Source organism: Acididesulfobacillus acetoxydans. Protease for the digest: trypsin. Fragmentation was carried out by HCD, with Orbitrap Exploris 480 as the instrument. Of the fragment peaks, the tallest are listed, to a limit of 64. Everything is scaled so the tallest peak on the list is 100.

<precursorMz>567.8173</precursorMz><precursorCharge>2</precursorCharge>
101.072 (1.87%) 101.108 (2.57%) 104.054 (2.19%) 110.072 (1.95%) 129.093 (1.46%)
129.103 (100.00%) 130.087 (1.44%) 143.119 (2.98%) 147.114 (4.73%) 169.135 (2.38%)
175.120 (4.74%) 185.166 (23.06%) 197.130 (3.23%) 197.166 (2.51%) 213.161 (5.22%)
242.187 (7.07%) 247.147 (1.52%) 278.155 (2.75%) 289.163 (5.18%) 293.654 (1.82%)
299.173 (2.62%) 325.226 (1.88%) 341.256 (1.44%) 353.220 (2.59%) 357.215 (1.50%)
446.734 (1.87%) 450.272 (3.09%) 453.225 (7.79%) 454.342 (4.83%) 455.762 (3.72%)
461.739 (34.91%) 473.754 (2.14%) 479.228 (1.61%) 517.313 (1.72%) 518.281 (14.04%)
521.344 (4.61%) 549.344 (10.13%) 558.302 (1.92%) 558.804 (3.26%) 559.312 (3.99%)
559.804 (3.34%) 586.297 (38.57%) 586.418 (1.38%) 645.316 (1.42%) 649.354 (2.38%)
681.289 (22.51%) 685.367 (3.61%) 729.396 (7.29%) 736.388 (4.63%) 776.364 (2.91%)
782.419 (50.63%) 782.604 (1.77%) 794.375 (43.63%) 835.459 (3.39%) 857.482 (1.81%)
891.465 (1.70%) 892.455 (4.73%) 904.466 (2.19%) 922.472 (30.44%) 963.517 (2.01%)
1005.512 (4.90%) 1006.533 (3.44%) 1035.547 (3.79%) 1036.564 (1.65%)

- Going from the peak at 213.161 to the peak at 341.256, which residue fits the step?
  The residue mass of lysine (K) is 128.095, which matches the gap of 128.095.

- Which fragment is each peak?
  147.11 is y1 | 278.16 is y2 | 479.23 is y4 | 681.29 is y6 | 794.38 is y7 | 922.47 is y8 | 461.74 is y8++ | 1035.55 is y9 | 518.28 is y9++ | 213.16 is b2 | 341.26 is b3 | 454.34 is b4 | 857.48 is b8 | 129.10 is y1-H2O | 130.09 is y1-NH3 | 776.36 is y7-H2O | 904.47 is y8-H2O | 453.23 is y8-NH3++ | 185.17 is a2 | 558.80 is prec-H2O++ | 242.19 is internal LK | 357.22 is internal KLD | 101.11 is imm(K) | 104.05 is imm(M)

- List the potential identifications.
  VLKLDSSNMK
ID confidence: confident, 99%
Competing matches: none

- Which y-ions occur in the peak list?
  y1, y2, y4, y6, y7, y8 and y9.

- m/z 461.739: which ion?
  m/z 461.739 represents y8++, namely the last 8 residues (KLDSSNMK), charge 2+.

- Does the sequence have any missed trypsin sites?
  1, C-terminal to K3.

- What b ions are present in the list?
  b2, b3, b4 and b8.